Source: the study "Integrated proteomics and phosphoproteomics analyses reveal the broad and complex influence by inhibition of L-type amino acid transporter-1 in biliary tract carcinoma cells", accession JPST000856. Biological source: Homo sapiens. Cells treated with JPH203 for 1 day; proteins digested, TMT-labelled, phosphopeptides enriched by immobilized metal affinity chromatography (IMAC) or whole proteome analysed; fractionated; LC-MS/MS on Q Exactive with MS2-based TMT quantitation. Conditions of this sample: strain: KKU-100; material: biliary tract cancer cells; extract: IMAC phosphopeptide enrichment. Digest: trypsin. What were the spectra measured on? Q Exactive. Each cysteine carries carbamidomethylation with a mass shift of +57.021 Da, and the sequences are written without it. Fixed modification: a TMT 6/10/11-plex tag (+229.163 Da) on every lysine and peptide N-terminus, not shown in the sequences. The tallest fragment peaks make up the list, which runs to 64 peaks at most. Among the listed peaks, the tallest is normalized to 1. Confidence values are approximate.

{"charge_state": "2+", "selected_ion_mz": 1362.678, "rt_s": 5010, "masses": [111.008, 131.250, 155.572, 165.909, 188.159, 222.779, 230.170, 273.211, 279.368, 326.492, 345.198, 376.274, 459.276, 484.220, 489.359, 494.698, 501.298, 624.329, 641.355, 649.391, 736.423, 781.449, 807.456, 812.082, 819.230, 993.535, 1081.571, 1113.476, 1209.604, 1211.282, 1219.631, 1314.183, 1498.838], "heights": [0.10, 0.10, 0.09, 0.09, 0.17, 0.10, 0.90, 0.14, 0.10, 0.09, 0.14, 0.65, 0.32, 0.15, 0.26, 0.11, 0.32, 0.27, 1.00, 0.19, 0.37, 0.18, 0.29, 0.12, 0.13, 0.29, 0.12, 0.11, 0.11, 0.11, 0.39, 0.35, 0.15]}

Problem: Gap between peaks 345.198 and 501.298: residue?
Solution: With a residue mass of 156.101, arginine (R) matches the gap of 156.100.

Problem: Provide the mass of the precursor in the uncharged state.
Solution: 2723.341 Da. Working: subtract the proton mass 1.00728 from the m/z, then multiply by 2.

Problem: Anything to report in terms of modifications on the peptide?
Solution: Yes, the peptide bears phosphorylation on S4.

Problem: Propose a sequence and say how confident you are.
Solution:
#1 DRAS[Phospho]PAAAEEVVPEWASCLK (near certain)

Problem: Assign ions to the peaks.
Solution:
tag ion 230.170
b1+ 345.198
y1+ 376.274
internal PEWA 484.220
y2+ 489.359
b2+ 501.298
b4-H3PO4+ 641.355
y3+ 649.391
y4+ 736.423
y5+ 807.456
y6+ 993.535
b10-H3PO4+ 1209.604
y8+ 1219.631

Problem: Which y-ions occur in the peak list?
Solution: y1, y2, y3, y4, y5, y6 and y8.

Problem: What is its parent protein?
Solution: Synaptopodin (SYNPO, Q8N3V7), residues 682 to 701.

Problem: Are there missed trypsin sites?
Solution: After R2; 1 in total.

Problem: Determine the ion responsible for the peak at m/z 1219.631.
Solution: Ion: y8+. m/z: 1219.631. Corresponds to the last 8 residues (PEWASCLK), charge 1+.